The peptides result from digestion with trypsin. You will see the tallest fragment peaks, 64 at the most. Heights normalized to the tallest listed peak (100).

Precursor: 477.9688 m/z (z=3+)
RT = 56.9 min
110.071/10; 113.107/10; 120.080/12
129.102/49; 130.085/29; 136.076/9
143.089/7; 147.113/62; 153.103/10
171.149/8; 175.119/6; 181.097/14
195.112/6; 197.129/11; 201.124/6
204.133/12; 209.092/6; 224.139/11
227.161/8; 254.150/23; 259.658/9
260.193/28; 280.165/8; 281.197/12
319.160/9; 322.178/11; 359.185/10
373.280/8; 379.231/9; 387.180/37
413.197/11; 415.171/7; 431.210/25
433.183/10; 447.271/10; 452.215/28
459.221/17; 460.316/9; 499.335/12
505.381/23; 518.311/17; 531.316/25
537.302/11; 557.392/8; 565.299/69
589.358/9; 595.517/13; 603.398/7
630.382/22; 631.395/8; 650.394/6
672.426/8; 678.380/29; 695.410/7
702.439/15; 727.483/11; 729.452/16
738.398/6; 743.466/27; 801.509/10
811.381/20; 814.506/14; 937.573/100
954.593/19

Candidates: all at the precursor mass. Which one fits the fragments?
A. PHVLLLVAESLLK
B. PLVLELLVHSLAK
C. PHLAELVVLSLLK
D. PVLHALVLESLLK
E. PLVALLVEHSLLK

D
Counting the matched b and y ions gives 7 for A, 1 for B, 4 for C, 13 for D and 4 for E.

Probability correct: 99%
What each peak is:
147.113  y1
129.102  y1-H2O
130.085  y1-NH3
260.193  y2
954.593  b9-H2O
518.311  b5
702.439  y6
224.139  b4 2+
197.129  b2
447.271  b4
801.509  y7
110.071  imm H
460.316  y4
589.358  y5
259.658  b5 2+
373.280  y3
631.395  b6
603.398  a6